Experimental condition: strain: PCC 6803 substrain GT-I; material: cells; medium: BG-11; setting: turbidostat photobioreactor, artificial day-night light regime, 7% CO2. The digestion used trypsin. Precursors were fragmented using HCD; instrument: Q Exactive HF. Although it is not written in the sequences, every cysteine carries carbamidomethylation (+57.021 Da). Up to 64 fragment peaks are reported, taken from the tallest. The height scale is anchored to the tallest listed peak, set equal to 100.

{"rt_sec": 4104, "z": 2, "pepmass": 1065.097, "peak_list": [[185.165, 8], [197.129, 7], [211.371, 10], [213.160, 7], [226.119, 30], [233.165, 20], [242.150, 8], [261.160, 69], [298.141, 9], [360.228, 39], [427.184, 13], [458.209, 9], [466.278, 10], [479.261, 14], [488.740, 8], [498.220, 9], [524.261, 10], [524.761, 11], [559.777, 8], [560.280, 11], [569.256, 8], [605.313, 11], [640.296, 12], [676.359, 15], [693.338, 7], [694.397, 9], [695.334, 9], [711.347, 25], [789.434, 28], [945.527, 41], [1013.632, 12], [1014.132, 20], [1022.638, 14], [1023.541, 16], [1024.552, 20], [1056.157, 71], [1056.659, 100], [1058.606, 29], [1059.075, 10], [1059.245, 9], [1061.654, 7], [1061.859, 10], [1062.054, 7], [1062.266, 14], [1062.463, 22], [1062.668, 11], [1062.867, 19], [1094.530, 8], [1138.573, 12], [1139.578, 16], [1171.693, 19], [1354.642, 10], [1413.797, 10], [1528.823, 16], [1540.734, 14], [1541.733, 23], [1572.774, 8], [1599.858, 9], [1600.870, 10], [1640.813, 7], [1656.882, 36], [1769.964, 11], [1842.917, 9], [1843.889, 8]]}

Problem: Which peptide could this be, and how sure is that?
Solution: FLVIGADNQLLGVLATEDIK
Certainty: 99%
Alternatives: -

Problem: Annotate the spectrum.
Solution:
233.17	a2
242.15	internal IGA
261.16	b2
360.23	b3
605.31	y5
789.43	y7
945.53	y9
1058.61	y10
1171.69	y11
1413.80	y13
1528.82	y14
1599.86	y15
1600.87	y15 13C
1656.88	y16
1769.96	y17

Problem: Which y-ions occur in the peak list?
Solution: y5, y7, y9, y10, y11, y13, y14, y15, y16 and y17.

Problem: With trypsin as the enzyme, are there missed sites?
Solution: There are none.